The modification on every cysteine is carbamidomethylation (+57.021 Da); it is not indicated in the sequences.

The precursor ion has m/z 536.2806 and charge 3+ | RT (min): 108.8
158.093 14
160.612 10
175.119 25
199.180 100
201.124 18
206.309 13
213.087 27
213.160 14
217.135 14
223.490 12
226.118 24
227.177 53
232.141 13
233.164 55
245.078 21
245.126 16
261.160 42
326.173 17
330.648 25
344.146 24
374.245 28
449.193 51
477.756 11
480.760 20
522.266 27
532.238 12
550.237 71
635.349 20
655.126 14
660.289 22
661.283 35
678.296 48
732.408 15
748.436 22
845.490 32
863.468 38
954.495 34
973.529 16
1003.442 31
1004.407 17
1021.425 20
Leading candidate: LLFIVDEVQTGCGR
Conf.: almost certain, 99%
Lower-ranked matches: n/a
Mods: only the fixed ones
Molecular formula: C70H115N19O22S
Monoisotopic mass: 1605.8185 Da
Bond coverage: 8 of 13
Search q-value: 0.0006
Taxon: Cupriavidus metallidurans
Order not shown by the fragments: I4-V5, D6-V8, G11-C12
What each peak is: y1-NH3 at 158.093, y1 at 175.119, a2 at 199.180, IV internal at 213.160, b2 at 227.177, y2 at 232.141, LF-CO internal at 233.164, DE internal at 245.078, LF internal at 261.160, y6-H2O++ at 330.648, VDE internal at 344.146, b3 at 374.245, y4 at 449.193, y5-H2O at 532.238, y5 at 550.237, y6-H2O at 660.289, y6-NH3 at 661.283, y6 at 678.296, y9-H2O at 1003.442, y9-NH3 at 1004.407, y9 at 1021.425

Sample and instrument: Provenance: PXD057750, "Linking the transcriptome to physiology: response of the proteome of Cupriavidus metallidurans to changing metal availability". Organism(s): Cupriavidus metallidurans CH34. Protease: trypsin. Spectra were recorded on Orbitrap Exploris 480 using HCD fragmentation.